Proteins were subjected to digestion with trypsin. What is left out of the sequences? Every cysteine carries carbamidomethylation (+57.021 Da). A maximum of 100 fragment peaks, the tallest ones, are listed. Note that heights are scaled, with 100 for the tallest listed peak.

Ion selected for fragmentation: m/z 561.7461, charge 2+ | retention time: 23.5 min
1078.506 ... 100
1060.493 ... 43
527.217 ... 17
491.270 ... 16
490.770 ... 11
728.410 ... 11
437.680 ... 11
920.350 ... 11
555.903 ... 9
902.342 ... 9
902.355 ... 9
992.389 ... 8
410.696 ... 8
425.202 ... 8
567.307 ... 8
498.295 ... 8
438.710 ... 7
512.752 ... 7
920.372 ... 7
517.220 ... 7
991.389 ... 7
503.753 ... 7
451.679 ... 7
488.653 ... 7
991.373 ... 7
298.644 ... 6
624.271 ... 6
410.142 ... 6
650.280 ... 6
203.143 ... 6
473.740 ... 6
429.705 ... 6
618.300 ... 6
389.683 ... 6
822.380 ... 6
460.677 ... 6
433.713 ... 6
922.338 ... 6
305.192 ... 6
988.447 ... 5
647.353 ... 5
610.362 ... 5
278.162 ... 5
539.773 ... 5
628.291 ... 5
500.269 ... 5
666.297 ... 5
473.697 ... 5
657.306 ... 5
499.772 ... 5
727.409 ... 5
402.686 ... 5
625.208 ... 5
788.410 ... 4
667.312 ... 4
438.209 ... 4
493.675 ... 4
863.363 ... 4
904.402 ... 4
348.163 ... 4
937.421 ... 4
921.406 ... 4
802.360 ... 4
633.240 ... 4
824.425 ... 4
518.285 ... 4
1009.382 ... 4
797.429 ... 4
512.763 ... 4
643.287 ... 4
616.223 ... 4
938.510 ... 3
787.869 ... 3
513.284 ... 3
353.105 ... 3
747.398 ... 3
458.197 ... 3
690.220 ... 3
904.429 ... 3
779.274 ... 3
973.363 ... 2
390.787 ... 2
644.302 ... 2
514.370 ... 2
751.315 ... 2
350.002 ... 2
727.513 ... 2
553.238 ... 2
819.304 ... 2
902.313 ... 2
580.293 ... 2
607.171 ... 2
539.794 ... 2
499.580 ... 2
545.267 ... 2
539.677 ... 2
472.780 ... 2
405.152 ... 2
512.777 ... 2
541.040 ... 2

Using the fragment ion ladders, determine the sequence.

The neutral mass of the precursor (m/z 561.7461, 2+) is 1121.478 Da.

Series: b; read from: N-terminus; start: a proton (1.007):
b ion 458.197: +457.190 = an unassigned stretch
b ion 625.208: +167.011 = S(+79.97)
b ion 819.304: +194.096 = a gap, perhaps G + H, or P + P
b ion 920.350: +101.046 = T
b ion 991.389: +71.039 = A
Last b ion to whole peptide (MH+, less water): 113.09 = L/I

Together the steps give {457.190}S[+79.9663]{194.096}TAL, with each open stretch written as its mass. L stands for leucine or isoleucine, which have the same mass.

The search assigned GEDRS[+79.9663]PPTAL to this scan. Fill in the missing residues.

457.190 = GEDR (calculated 457.192)
194.096 = PP (calculated 194.106)
Whole peptide: calculated 1121.475 Da, measured 1121.478.

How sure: confident
Peak assignments: 203.143 is y2 | 402.686 is y7-NH3++ | 451.679 is b8-H2O++ | 458.197 is b4 | 460.677 is b8++ | 498.295 is y5 | 512.752 is p-H3PO4++ | 527.217 is b5-H3PO4 | 553.238 is p-NH3++ | 567.307 is y6-H3PO4 | 624.271 is b6-H3PO4 | 625.208 is b5 | 819.304 is b7 | 822.380 is b8-H3PO4 | 902.342 is b8-H2O | 920.350 is b8 | 973.363 is b9-H2O | 991.389 is b9 | 992.389 is b9 iso1